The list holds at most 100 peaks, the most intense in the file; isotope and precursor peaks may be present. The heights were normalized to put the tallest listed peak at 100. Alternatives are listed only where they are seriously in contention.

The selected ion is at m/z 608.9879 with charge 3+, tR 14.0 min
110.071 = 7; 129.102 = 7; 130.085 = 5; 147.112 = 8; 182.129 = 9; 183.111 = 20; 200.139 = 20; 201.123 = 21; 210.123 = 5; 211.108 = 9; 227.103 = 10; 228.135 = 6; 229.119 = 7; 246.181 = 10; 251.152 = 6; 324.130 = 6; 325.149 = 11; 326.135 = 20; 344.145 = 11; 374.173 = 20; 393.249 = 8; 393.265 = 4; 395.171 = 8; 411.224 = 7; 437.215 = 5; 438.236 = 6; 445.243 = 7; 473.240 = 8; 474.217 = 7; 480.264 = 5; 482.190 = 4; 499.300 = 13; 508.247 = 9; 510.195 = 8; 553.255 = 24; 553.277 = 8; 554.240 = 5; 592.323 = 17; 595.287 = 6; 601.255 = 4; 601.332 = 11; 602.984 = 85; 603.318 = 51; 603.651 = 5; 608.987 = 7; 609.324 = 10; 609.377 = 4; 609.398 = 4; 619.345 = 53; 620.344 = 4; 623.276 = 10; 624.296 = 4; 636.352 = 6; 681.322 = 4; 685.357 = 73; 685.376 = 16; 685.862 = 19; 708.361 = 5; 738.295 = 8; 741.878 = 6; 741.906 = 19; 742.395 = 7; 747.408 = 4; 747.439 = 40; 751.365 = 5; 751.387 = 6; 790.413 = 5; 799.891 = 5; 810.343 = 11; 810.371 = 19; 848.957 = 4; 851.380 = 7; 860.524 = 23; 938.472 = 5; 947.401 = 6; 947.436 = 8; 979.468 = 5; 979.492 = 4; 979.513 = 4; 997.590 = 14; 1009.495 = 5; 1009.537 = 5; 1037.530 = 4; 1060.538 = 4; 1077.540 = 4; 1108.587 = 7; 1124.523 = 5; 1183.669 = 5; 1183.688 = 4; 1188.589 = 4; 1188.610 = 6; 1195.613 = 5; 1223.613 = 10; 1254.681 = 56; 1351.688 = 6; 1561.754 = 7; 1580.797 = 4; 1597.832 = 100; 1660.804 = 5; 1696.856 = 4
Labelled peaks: 110.071 = immonium H | 129.102 = y1-H2O | 130.085 = y1-NH3 | 147.112 = y1 | 200.139 = a2 | 201.123 = DL-CO internal | 210.123 = b2-H2O | 211.108 = b2-NH3 | 227.103 = PE internal | 228.135 = b2 | 229.119 = DL internal | 246.181 = y2 | 251.152 = HL internal | 324.130 = GEH internal | 325.149 = b3-H2O | 326.135 = b3-NH3 | 344.145 = DLD internal | 374.173 = PEF internal | 393.249 = y3 | 437.215 = GEHL internal | 438.236 = b4-H2O | 473.240 = PEFV internal | 474.217 = b9-H2O++ | 499.300 = y8++ | 553.255 = b5-H2O | 554.240 = b5-NH3 | 592.323 = y10++ | 595.287 = b11-NH3++ | 601.332 = y5-H2O | 602.984 = precursor-H2O+++ | 603.318 = precursor-H2O+++ isotope | 603.651 = precursor-H2O+++ 2nd isotope | 608.987 = precursor+++ | 609.324 = precursor+++ isotope | 619.345 = y5 | 620.344 = y5 isotope | 624.296 = b6-H2O | 681.322 = b7-H2O | 685.357 = y12++ | 685.862 = y12++ isotope | 741.906 = y13++ | 747.439 = y6 | 790.413 = y14-H2O++ | 810.371 = b8-H2O | 848.957 = y15++ | 860.524 = y7 | 947.436 = b9-H2O | 997.590 = y8 | 1183.669 = y10 | 1188.610 = b11-H2O | 1254.681 = y11 | 1351.688 = y12-H2O | 1561.754 = b14-H2O | 1580.797 = y14-NH3 | 1597.832 = y14 | 1660.804 = b15-H2O | 1696.856 = y15
Proposed peptides:
1. QVDLDAGEHLKPEFVK (very strong)
PTMs: none
Theoretical neutral mass: 1823.9418 Da
Intensity explained: 77%
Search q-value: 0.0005
Neutral mass: 1823.942 Da
Order not fixed by the main ion series: G7-E8, P12-E13

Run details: Enzymatic digestion was performed using trypsin. Instrument for these spectra: Q Exactive HF.